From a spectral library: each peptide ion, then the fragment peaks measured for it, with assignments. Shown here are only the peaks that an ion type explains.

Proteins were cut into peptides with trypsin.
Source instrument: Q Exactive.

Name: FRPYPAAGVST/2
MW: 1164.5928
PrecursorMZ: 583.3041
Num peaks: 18
102.055 12 y1-H2O
136.075 32 immonium Y
189.087 52 y2-H2O
207.098 41 y2
226.118 6 int GVS-H2O
240.134 11 int PAA
244.129 6 int GVS
287.150 19 b2-NH3
304.178 8 b2
345.178 6 y4-H2O
366.694 7 b6 2+
430.723 13 b8 2+
564.293 15 b4
732.382 22 b6
803.418 16 b7
860.440 100 b8
931.515 74 a9
959.513 27 b9
Posterior probability: 0.99

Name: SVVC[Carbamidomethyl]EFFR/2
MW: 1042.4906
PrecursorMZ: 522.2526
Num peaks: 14
120.081 42 immonium F
159.113 100 a2
175.119 20 y1
187.108 41 b2
286.177 3 b3
305.160 6 y2-NH3
322.188 4 y2
389.149 3 int VC[Carbamidomethyl]E
437.148 5 int C[Carbamidomethyl]EF
452.228 3 y3-NH3
469.255 17 y3
598.298 17 y4
758.330 46 y5
857.397 36 y6
Posterior probability: 0.99

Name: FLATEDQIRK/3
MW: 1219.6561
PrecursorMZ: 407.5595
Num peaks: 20
86.097 53 immonium L/I
102.055 5 immonium E
112.087 2 immonium R-NH3
120.081 100 immonium F
129.102 18 y1-H2O
155.082 4 int AT-H2O
173.092 6 int AT
233.165 19 a2
303.214 3 y2
394.716 3 y6 2+
436.234 2 y7-H2O 2+
527.331 1 y4-NH3
544.357 8 y4
659.383 14 y5
770.414 7 y6-H2O
788.425 13 y6
889.474 15 y7
942.500 3 y8-H2O
960.512 12 y8
1073.594 2 y9
Posterior probability: 0.99

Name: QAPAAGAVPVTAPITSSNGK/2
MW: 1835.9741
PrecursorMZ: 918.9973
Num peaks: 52
129.102 2 y1-H2O
141.102 3 int AP-CO
147.113 1 y1
169.097 7 int AP
172.108 4 a2
182.093 4 b2-H2O
186.124 2 y2-H2O
197.129 2 int VP
200.103 6 b2
211.144 1 int PI
228.134 2 int GAV
240.134 9 int APA
269.160 1 a3
271.140 3 int AAGA
280.129 5 b3-NH3
297.156 11 b3
299.172 3 int AGAV
311.172 3 int APAA
312.192 2 int PIT
318.178 2 y3
340.198 7 a4
351.166 9 b4-NH3
368.193 28 b4
405.209 2 y4
422.203 8 b5-NH3
467.261 16 int PAAGAV
479.225 20 b6-NH3
492.241 6 y5
496.253 2 b6
549.278 6 b7-H2O
550.261 8 b7-NH3
567.289 7 b7
579.351 2 int PVTAPI
593.289 12 y6
600.298 1 int PITSSN
638.362 2 a8
648.348 5 b8-H2O
666.356 7 b8
786.401 5 y8-NH3
803.428 37 y8
819.447 2 y18 2+
857.438 1 y9-NH3
874.464 10 y9
975.510 14 y10
1074.578 2 y11
1153.616 8 y12-H2O
1171.633 100 y12
1270.701 11 y13
1341.734 2 y14
1398.762 9 y15
1469.795 3 y16
1637.884 2 y18
Posterior probability: 0.99

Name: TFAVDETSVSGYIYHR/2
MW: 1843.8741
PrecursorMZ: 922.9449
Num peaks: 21
136.076 70 immonium Y
175.119 84 y1
221.129 73 a2
249.123 94 b2
286.141 13 int AVD
302.149 9 b3-H2O
312.177 9 y2
320.161 75 b3
346.125 8 int DET
401.217 8 b4-H2O
433.158 10 int DETS
475.241 27 y3
588.323 16 y4
808.410 39 y6
895.441 97 y7
994.518 43 y8
1081.543 69 y9
1182.590 72 y10
1311.639 41 y11
1426.658 100 y12
1525.724 28 y13
Posterior probability: 0.99

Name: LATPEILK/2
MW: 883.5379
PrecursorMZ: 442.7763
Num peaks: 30
70.065 22 immonium P
74.061 4 immonium T
84.045 7 immonium E-H2O
84.081 4 immonium K-NH3
86.097 100 immonium L/I
129.102 6 y1-H2O
130.086 4 y1-NH3
147.113 10 y1
155.081 3 int AT-H2O
157.134 24 a2
171.113 4 int TP-CO
173.093 3 int AT
181.097 2 int TP-H2O
185.129 21 b2
199.108 2 int TP
227.103 10 int PE
260.197 4 y2
268.165 2 b3-H2O
286.177 2 b3
310.140 3 int TPE-H2O
328.150 3 int TPE
340.187 15 int PEI
341.710 2 y6-H2O 2+
350.717 1 y6 2+
373.280 6 y3
377.228 2 y7-H2O 2+
453.271 3 int PEIL
599.376 24 y5
607.346 2 b6-H2O
700.424 5 y6
Posterior probability: 0.99